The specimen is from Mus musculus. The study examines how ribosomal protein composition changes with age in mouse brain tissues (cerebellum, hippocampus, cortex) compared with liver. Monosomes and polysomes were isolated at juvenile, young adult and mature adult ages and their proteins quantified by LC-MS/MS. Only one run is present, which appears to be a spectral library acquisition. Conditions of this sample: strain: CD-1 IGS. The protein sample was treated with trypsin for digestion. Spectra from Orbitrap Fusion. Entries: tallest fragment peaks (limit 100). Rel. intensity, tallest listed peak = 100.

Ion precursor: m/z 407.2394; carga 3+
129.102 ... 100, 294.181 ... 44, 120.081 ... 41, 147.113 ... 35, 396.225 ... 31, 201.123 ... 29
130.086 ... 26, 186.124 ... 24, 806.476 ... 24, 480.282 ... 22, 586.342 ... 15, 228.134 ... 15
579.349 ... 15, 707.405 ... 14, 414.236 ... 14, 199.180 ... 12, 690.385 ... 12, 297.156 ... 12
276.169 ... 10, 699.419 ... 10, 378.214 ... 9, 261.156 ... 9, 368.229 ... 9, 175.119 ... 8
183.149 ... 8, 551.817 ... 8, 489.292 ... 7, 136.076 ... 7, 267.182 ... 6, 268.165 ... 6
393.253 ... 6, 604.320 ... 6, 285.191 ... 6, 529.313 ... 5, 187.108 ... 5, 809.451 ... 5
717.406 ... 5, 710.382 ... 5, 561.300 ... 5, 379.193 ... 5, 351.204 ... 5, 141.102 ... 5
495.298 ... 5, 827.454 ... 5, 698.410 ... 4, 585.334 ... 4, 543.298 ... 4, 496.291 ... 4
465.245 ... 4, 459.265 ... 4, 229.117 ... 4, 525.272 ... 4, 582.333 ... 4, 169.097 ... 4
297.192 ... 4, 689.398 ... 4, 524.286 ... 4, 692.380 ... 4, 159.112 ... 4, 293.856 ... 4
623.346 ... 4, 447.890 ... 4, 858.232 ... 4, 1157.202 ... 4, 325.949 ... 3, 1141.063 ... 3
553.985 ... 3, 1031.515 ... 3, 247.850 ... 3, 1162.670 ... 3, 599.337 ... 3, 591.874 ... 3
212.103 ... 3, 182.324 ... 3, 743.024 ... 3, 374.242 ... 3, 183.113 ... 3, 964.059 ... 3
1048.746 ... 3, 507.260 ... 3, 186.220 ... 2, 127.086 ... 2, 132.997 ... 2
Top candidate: VEGKVQVSVFK, probability 99%
Mods: none
Chemical formula: C56H94N14O16
Calculated mass: 1218.6972 Da
Share of listed intensity explained: 65%
Bonds covered: 8 of 10
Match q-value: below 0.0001
Source protein: Argininosuccinate synthase (Ass1, P16460)
Protein's organism: Mus musculus
Peak labels:
147.113  y1 +K
294.181  y2 +F
393.253  y3 +V
480.282  y4 +S
579.349  y5 +V
707.405  y6 +Q
806.476  y7 +V
496.291  y9(2+) +GK
229.117  b2 +VE
414.236  b4 +GK
827.454  b8
129.102  y1-H2O
130.086  y1-NH3
276.169  y2-H2O
689.398  y6-H2O
690.385  y6-NH3
551.817  y10-H2O(2+)
396.225  b4-H2O
495.298  b5-H2O
623.346  b6-H2O
809.451  b8-H2O
201.123  a2
159.112  int. VS-CO
169.097  int. VS-H2O
186.124  int. GK
187.108  int. VS
228.134  int. VQ
285.191  int. GKV
120.081  immonium F